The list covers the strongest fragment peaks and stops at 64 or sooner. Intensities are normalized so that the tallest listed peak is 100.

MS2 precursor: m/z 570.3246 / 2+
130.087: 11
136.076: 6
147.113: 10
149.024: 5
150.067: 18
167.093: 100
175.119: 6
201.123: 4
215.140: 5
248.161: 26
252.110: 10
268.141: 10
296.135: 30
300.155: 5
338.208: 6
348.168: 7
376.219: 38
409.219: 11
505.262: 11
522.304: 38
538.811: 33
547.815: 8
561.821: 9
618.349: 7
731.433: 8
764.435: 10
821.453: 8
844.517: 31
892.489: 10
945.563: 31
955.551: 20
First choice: (cam)-HTLIIEGATK
Probability correct: 65%
Other contenders: H(cam)TLIIEGATK 25%
The site of the modification is ambiguous.
Protein: Myosin-binding protein C, slow-type (Mybpc1, A0A571BEN1)
Residues: 385-394
Species: Mus musculus
Precursor neutral mass: 1138.635 Da
Ion assignments (first sequence):
130.087: 11 (y1-NH3+)
136.076: 6 (?)
147.113: 10 (y1+)
149.024: 5 (?)
150.067: 18 (?)
167.093: 100 (a1+)
175.119: 6 (?)
201.123: 4 (?)
215.140: 5 (int TL)
248.161: 26 (y2+)
252.110: 10 (?)
268.141: 10 (a2+)
296.135: 30 (b2+)
300.155: 5 (int IEG)
338.208: 6 (?)
348.168: 7 (?)
376.219: 38 (y4+)
409.219: 11 (b3+)
505.262: 11 (y5+)
522.304: 38 (b4+)
538.811: 33 (?)
547.815: 8 (?)
561.821: 9 (?)
618.349: 7 (y6+)
731.433: 8 (y7+)
764.435: 10 (b6+)
821.453: 8 (b7+)
844.517: 31 (y8+)
892.489: 10 (b8+)
945.563: 31 (y9+)
955.551: 20 (?)

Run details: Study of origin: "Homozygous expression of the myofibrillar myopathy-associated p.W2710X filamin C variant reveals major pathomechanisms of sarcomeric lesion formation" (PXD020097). organism=Mus musculus. The enzyme used for digestion was trypsin. Instrument for these spectra: Q Exactive.